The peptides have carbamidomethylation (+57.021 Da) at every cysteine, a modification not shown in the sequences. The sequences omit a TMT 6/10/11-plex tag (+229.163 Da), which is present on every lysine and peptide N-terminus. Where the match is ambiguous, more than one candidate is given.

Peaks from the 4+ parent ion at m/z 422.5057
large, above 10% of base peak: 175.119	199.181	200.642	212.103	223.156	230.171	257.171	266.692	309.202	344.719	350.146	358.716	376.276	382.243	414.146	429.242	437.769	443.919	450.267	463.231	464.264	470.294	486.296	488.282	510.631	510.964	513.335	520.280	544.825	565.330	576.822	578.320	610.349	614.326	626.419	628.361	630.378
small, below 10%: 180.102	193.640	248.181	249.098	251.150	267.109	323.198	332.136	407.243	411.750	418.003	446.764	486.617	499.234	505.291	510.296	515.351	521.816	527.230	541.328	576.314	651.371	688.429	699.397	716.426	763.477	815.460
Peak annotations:
230.171: intact tag
376.276: y1
464.264: b7++
358.716: b5++
486.296: y6++
266.692: y2++
628.361: b4-NH3
578.320: b9++
630.378: y3-NH3
470.294: b2-NH3
437.769: y5++
565.330: y8++
323.198: b4++
541.328: b3-NH3
193.640: b1++
699.397: b5-NH3
521.816: y7++
407.243: b6++
515.351: y2-NH3
716.426: b5
688.429: a5
418.003: parent-H2O++++
651.371: y10++
Best hit: RTASAPNLDRK, 99%
Modifications: only the fixed ones
Formula: C66[13C]8H129N21[15N]2O21
Mass error: -0.3 ppm
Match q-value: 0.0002
Stretches of unproven order: T2-A3, L8-D9

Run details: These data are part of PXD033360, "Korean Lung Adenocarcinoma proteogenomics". The specimen is from Homo sapiens. Experimental condition: material: lung tissue; clinical group: never-smoker lung adenocarcinoma without EGFR or ALK alteration; extract: tryptic peptides, high-pH reversed-phase fraction, global proteome; fraction: 21. The enzyme used for digestion was trypsin. Spectra from Q Exactive, fragmentation method HCD.